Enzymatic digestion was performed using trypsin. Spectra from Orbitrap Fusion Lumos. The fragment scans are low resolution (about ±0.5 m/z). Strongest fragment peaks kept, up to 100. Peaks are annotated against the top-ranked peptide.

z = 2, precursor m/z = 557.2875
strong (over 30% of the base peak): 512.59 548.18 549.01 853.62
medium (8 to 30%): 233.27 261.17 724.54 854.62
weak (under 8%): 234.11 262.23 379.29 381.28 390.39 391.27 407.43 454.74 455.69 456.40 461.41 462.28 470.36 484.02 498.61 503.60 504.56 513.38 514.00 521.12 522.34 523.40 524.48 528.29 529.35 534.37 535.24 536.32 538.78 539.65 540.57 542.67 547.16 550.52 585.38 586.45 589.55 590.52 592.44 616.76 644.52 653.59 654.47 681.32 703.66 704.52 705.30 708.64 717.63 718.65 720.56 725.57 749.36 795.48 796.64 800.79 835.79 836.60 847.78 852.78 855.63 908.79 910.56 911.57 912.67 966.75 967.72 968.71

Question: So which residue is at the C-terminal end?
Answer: Lysine, symbol K.

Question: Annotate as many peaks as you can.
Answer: [(522.34, "y4"), (653.59, "y5 +M"), (724.54, "y6 +A"), (853.62, "y7 +E"), (261.17, "b2 +FI"), (967.72, "b8"), (233.27, "a2"), (548.18, "precursor-H2O²⁺"), (654.47, "y5 13C"), (725.57, "y6 13C"), (968.71, "b8 13C")]

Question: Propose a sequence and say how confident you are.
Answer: FIEAMDFIK
Confidence: very strong

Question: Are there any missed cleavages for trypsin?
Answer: It has none.

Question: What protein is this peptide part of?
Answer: Alpha-1,4 glucan phosphorylase (PHS1, D8SZZ5), residues 759 to 767.

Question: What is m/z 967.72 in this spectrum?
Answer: The m/z 967.72 peak is b8, meaning the first 8 residues (FIEAMDFI), charge 1+.